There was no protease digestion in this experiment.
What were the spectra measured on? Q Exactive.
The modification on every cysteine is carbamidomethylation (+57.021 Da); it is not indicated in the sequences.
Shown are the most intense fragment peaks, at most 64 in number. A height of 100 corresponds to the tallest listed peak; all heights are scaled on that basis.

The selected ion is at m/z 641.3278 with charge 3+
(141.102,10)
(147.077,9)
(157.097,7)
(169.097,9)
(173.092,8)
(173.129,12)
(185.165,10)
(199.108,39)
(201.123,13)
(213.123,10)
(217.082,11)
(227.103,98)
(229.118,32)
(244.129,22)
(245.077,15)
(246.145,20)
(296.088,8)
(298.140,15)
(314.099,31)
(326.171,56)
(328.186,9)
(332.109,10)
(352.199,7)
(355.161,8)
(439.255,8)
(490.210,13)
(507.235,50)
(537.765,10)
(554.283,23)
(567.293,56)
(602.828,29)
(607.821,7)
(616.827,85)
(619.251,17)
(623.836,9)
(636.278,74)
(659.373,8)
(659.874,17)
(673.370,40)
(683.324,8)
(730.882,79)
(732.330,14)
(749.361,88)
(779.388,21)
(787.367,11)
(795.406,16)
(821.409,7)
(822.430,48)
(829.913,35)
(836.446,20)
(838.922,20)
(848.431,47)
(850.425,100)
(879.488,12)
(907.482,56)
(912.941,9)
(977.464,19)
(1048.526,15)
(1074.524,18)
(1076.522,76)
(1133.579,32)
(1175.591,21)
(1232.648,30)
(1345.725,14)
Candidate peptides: {"VGTKRYMAPEVLDESLN": "99%"}
PTMs: none
Elemental formula: C83H136N22O28S
Calculated monoisotopic mass: 1920.9615 Da
Precursor error: +0.0 ppm
Matched intensity: 42%
Backbone bonds with an ion: 9 of 16
Protein match: Bone morphogenetic protein receptor type-1A (Bmpr1a, P36895)
Organism: Mus musculus
Fragment assignments: 616.827 is b11²⁺; 730.882 is b13²⁺; 326.171 is PEV internal; 567.293 is b10²⁺; 907.482 is b8; 673.370 is b12²⁺; 829.913 is b15-H2O²⁺; 229.118 is y2-NH3; 1133.579 is b10; 314.099 is DES-H2O internal; 1232.648 is b11; 554.283 is PEVLD internal; 838.922 is b15²⁺; 246.145 is y2; 836.446 is b7; 795.406 is b14²⁺; 298.140 is APE internal; 1345.725 is b12; 879.488 is a8; 332.109 is DES internal; 328.186 is VLD internal; 439.255 is PEVL internal; 683.324 is PEVLDE internal; 157.097 is b2; 607.821 is b11-H2O²⁺